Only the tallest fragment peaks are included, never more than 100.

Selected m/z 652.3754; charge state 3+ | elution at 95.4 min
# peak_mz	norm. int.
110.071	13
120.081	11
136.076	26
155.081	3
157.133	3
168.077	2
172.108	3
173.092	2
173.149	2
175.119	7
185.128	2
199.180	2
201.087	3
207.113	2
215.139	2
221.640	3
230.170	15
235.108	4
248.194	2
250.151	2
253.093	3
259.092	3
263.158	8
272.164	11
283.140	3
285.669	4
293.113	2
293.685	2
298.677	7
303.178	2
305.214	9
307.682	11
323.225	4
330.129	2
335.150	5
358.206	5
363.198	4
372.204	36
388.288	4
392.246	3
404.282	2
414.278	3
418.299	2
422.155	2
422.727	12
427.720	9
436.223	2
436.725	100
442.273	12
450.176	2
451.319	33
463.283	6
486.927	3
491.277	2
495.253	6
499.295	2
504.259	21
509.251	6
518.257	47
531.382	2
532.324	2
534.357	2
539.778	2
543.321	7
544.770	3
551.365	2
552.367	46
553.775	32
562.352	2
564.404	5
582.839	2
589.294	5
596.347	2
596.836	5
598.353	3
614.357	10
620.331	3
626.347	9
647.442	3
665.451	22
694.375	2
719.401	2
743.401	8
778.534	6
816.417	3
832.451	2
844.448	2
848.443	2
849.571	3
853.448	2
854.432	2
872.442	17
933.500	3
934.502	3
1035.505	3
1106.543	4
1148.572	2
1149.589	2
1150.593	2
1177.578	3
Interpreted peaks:
mz,ion
110.071,H immonium
136.076,Y immonium
155.081,internal TA-H2O
157.133,internal AL-CO
173.092,internal TA
185.128,internal AL
201.087,internal AE
207.113,internal YA-CO
215.139,internal LT
221.640,b(1)(2+)
235.108,internal YA
259.092,internal EE
263.158,b(2)-H2O(2+)
272.164,b(2)(2+)
293.113,internal EY
298.677,b(3)-H2O(2+)
305.214,tag ion
307.682,b(3)(2+)
330.129,internal AEE
363.198,b(4)-H2O(2+)
372.204,b(4)(2+)
414.278,a(1)
422.155,internal EEY
427.720,b(5)-H2O(2+)
436.725,b(5)(2+)
442.273,b(1)
451.319,y(1)
509.251,b(6)-H2O(2+)
518.257,b(6)(2+)
534.357,y(2)-H2O
543.321,b(2)
544.770,b(7)-H2O(2+)
552.367,y(2)
553.775,b(7)(2+)
589.294,b(8)(2+)
596.347,b(3)-H2O
598.353,y(8)-NH3(2+)
614.357,b(3)
647.442,y(3)-H2O
665.451,y(3)
743.401,b(4)
778.534,y(4)
844.448,a(5)
849.571,y(5)
854.432,b(5)-H2O
872.442,b(5)
1035.505,b(6)
1106.543,b(7)
1149.589,a(8)
1150.593,a(8) iso1
1177.578,b(8)
Candidates:
1) (tmtpro)-HTAEEYAALLTK(tmtpro) (0.99)
Elemental formula: C76[13C]14H145N17[15N]4O26 | Theoretical neutral mass: 1954.1021 Da | Precursor error: +1.2 ppm | Explained intensity: 74% | Backbone bonds with an ion: 11 of 11 | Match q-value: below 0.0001 | Organism: Homo sapiens | Precursor neutral mass: 1954.104 Da

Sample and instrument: Species of origin: Homo sapiens. Digestion was done with trypsin. Spectra from Orbitrap Exploris 480, fragmentation method HCD.